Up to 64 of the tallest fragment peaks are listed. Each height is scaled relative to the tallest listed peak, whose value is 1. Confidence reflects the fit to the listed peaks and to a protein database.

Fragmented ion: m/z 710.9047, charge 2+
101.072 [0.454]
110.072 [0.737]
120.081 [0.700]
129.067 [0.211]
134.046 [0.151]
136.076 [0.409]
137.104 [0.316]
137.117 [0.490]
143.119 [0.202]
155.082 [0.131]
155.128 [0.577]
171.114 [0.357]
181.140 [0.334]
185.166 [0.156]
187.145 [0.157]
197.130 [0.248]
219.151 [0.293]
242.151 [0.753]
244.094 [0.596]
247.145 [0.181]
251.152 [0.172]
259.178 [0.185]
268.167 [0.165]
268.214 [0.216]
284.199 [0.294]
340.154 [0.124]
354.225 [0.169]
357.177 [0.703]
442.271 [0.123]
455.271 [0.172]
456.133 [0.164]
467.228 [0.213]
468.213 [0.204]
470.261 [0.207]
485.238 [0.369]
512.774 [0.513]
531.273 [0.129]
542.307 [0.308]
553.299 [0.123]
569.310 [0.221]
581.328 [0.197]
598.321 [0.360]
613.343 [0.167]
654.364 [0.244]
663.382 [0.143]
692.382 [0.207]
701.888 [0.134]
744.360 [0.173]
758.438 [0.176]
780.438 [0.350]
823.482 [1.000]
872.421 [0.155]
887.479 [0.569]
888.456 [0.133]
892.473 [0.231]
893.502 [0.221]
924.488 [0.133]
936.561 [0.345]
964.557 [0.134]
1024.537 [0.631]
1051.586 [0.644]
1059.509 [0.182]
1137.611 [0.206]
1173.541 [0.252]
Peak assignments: 110.072 is imm. H | 120.081 is imm. F | 1024.537 is y8 | 155.128 is y1 | 887.479 is y7 | 512.774 is y8^2 | 137.117 is y1-H2O | 101.072 is imm. Q | 171.114 is b2 | 284.199 is b3 | 654.364 is y11^2 | 569.310 is y9^2 | 268.214 is y2 | 1137.611 is y9 | 143.119 is a2 | 758.438 is y6 | 663.382 is b6 | 701.888 is p-H2O^2 | 924.488 is b8
Ranked matches:
1) IGILHENFQTLK(+8) (0.99)
Calculated mass: 1419.7965 Da | Matched intensity: 36% | Protein match: Cytoplasmic dynein 1 light intermediate chain 1 (DYNC1LI1, Q9Y6G9) | Protein positions: 333-344 | Precursor neutral mass: 1419.795 Da

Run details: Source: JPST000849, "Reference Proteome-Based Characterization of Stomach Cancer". Species: Homo sapiens. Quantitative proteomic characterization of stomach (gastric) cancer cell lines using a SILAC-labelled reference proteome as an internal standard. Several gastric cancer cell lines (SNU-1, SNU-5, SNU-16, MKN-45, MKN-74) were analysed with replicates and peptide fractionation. Sample conditions: strain: SNU-16; material: cells; health: stomach cancer; fraction: fraction 6. Digestion: trypsin. The fragmentation method was HCD, and the measurements were made on Q Exactive.